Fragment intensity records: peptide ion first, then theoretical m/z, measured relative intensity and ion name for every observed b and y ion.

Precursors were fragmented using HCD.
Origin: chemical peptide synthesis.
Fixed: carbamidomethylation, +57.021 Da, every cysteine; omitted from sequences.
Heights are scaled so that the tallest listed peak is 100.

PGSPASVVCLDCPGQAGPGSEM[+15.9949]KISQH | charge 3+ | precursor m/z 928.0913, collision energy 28
155.081/52 b(2)
156.077/100 y(1)
242.114/51 b(3)
284.135/15 y(2)
371.167/40 y(3)
380.195/20 y(6) 2+
410.203/28 b(5)
484.251/30 y(4)
488.232/19 y(8) 2+
497.235/24 b(6)
565.269/26 y(10) 2+
593.780/19 y(11) 2+
596.304/35 b(7)
629.298/14 y(12) 2+
695.372/27 b(8)
759.382/14 y(6)
770.365/22 y(15) 2+
850.380/18 y(16) 2+
855.403/23 b(9)
888.424/15 y(7)
968.487/13 b(10)
975.456/15 y(8)
1032.478/21 y(9)
1083.514/25 b(11)
1129.531/28 y(10)
1186.552/34 y(11)
1257.589/30 y(12)

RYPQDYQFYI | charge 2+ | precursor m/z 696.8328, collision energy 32
132.102/9 y(1)
295.165/48 y(2)
320.172/15 b(2)
330.659/9 b(5) 2+
476.220/7 b(7) 2+
545.283/14 b(4)
549.754/16 b(8) 2+
660.310/80 b(5)
823.373/27 b(6)
951.432/100 b(7)
1098.500/85 b(8)
1261.564/10 b(9)

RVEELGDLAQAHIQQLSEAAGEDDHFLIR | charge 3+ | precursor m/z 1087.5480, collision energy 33
175.119/32 y(1)
288.203/6 y(2)
385.219/6 b(3)
401.287/9 y(3)
456.743/8 b(8) 2+
492.261/16 b(9) 2+
514.262/8 b(4)
548.355/6 y(4)
591.809/13 b(11) 2+
627.346/8 b(5)
660.339/100 b(12) 2+
685.414/89 y(5)
716.881/47 b(13) 2+
780.910/64 b(14) 2+
799.394/68 b(7)
800.441/50 y(6)
844.939/71 b(15) 2+
901.481/28 b(16) 2+
912.479/21 b(8)
915.468/14 y(7)
944.997/10 b(17) 2+
983.516/27 b(9)
1009.519/17 b(18) 2+
1045.037/18 b(19) 2+
1080.556/10 b(20) 2+
1101.532/38 y(9)
1111.574/27 b(10)
1172.569/32 y(10)
1173.588/29 b(22) 2+
1182.611/86 b(11)
1231.625/14 y(22) 2+
1243.607/31 y(11)
1289.138/13 y(23) 2+
1319.670/38 b(12)
1372.649/22 y(12)
1432.754/8 b(13)
1459.681/39 y(13)
1543.763/8 b(28) 2+
1572.765/21 y(14)
1700.824/14 y(15)
1828.882/9 y(16)
1941.966/8 y(17)

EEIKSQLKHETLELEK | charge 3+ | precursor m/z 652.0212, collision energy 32
147.113/88 y(1)
259.092/99 b(2)
276.155/34 y(2)
372.177/12 b(3)
389.239/31 y(3)
499.761/100 y(8) 2+
500.271/54 b(4)
518.282/12 y(4)
547.304/5 b(9) 2+
563.809/12 y(9) 2+
587.304/6 b(5)
611.825/8 b(10) 2+
620.351/6 y(10) 2+
631.366/12 y(5)
662.349/5 b(11) 2+
684.380/5 y(11) 2+
715.362/10 b(6)
718.891/20 b(12) 2+
727.896/78 y(12) 2+
732.414/35 y(6)
783.412/29 b(13) 2+
791.944/53 y(13) 2+
828.446/10 b(7)
839.954/16 b(14) 2+
848.486/47 y(14) 2+
861.456/45 y(7)
904.475/13 b(15) 2+
913.007/2 y(15) 2+
956.541/8 b(8)
998.515/39 y(8)
1093.600/3 b(9)
1126.610/7 y(9)
1239.694/3 y(10)
1436.774/2 b(12)

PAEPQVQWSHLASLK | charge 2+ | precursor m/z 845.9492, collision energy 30
147.113/12 y(1)
169.097/32 b(2)
260.197/7 y(2)
298.140/49 b(3)
347.229/10 y(3)
395.193/2 b(4)
418.266/8 y(4)
523.251/8 b(5)
531.350/6 y(5)
580.778/2 b(10) 2+
622.320/11 b(6)
637.320/8 b(11) 2+
668.409/3 y(6)
672.838/2 b(12) 2+
697.383/100 y(12) 2+
716.354/3 b(13) 2+
750.378/7 b(7)
755.441/17 y(7)
761.904/10 y(13) 2+
772.896/2 b(14) 2+
797.423/7 y(14) 2+
941.520/21 y(8)
1069.579/23 y(9)
1168.647/17 y(10)
1273.632/3 b(11)
1296.706/3 y(11)
1393.759/41 y(12)

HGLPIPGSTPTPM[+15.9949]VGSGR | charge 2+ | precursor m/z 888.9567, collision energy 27
175.119/2 y(1)
195.088/38 b(2)
308.172/92 b(3)
405.224/4 b(4)
518.309/80 b(5)
630.306/39 y(13) 2+
686.848/2 y(14) 2+
719.350/3 y(7)
735.375/10 y(15) 2+
791.917/33 y(16) 2+
820.427/10 y(17) 2+
860.462/10 b(9)
917.451/19 y(9)
1018.499/4 y(10)
1058.563/3 b(11)
1105.531/4 y(11)
1162.552/3 y(12)
1259.605/100 y(13)
1469.742/84 y(15)